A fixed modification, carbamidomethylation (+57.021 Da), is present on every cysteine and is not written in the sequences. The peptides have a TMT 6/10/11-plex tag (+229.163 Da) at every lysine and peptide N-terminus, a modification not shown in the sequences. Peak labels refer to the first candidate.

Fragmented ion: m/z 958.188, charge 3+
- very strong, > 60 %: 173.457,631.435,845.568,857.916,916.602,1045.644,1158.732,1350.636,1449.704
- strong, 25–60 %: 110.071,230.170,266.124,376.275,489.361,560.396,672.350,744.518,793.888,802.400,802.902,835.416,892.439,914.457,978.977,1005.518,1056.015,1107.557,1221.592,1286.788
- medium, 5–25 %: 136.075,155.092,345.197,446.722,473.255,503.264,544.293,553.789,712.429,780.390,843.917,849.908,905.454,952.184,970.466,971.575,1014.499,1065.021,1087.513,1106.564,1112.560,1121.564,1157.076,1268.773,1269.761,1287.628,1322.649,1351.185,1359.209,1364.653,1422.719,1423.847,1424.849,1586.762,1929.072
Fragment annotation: b11+ 1449.704; y4+ 631.435; b13++ 857.916; b10+ 1350.636; y8+ 1045.644; y9+ 1158.732; y7+ 916.602; y6+ 845.568; immonium H 110.071; y3+ 560.396; b12++ 793.888; b15++ 978.977; y1+ 376.275; y10+ 1286.788; b9+ 1221.592; y2+ 489.361; b14++ 914.457; y5+ 744.518; b6+ 892.439; b7+ 1005.518; b5+ 835.416; b17-H2O++ 1056.015; b4+ 672.350; tag ion 230.170; internal HQ 266.124; b16++ 1014.499; y11++ 712.429; y11+ isotope 1424.849; b3+ 544.293; b8+ 1106.564; y11+ 1423.847; y10-NH3+ 1269.761; precursor-H2O+++ 952.184; a10+ 1322.649; b1+ 345.197; b17++ 1065.021; b2+ 473.255; b12+ 1586.762; b15-NH3++ 970.466; immonium Y 136.075; b18-H2O++ 1112.560; b19++ 1157.076; b18++ 1121.564; y10-H2O+ 1268.773; b14-H2O++ 905.454
Hits:
- DQAQYGLTDEVHQLEATIAALK (prob. 99%)
PTMs: only the fixed ones
Cleavages seen: 21 of 21
Protein's organism: Homo sapiens
Residues the ladder does not order: none

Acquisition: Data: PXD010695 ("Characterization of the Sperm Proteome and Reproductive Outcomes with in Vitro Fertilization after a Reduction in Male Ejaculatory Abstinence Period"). In terms of species, the sample is from Homo sapiens. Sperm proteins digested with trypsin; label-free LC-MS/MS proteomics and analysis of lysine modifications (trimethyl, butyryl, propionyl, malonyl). Digestion protease: trypsin. Spectra from Orbitrap Fusion, fragmentation method HCD.